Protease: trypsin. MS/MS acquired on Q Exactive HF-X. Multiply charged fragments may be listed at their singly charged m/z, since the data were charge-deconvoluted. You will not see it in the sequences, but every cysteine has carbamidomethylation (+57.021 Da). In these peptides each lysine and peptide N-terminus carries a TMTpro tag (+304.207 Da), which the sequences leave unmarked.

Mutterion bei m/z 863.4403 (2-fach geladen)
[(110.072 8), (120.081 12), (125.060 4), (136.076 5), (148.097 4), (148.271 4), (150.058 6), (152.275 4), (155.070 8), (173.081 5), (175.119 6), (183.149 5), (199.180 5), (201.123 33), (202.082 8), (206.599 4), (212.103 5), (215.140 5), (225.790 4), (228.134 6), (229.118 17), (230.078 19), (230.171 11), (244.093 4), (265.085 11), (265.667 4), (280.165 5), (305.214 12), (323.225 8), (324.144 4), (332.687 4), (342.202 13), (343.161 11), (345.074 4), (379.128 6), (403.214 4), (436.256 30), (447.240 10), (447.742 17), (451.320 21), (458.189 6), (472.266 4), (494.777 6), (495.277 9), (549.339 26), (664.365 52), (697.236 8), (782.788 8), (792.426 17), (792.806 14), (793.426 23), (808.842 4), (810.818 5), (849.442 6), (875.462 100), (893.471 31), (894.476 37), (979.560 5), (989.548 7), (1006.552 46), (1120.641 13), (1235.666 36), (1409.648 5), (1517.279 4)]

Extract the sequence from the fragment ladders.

Precursor (2+) at m/z 863.4403: neutral mass 1724.866 Da.

y ions, from the C-terminus, starting at water plus a proton (19.018):
y1 150.058: +131.040 = M
y2 265.085: +115.027 = D
y3 379.128: +114.043 = N
Interval from the last y ion to the full peptide (MH+): 1346.75 = a stretch that the mass alone does not identify

b ladder (N-terminus first), start = proton (1.007):
b1 436.256: +435.249 = M with the terminal +304.21
b2 549.339: +113.083 = L/I
b3 664.365: +115.026 = D
b4 792.426: +128.061 = Q
b5 893.471: +101.045 = T
b6 1006.552: +113.081 = L/I

From b 1006.552, y 379.128 and the neutral mass: 341.20 = a stretch that the mass alone does not identify

Reading, N- to C-terminus: MLDQTL<gap 341.20>NDM (unresolved stretches are given as masses). I and L are not distinguished.

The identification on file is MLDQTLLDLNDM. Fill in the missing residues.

- LDL: calculated 341.195, observed 341.20
Calculated mass 1724.865 Da; observed 1724.866 Da.

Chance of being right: 99%
Peak assignments:
mz,ion
150.058,y_1
201.123,internal LD-CO
202.082,internal ND-CO
215.140,internal TL
228.134,internal LN
229.118,internal LD
230.078,internal ND
244.093,internal DQ
265.085,y_2
305.214,cleaved tag
342.202,internal LLD
343.161,internal DLN
379.128,y_3
436.256,b_1
458.189,internal DLND
549.339,b_2
664.365,b_3
792.426,b_4
875.462,b_5-H2O
893.471,b_5
1006.552,b_6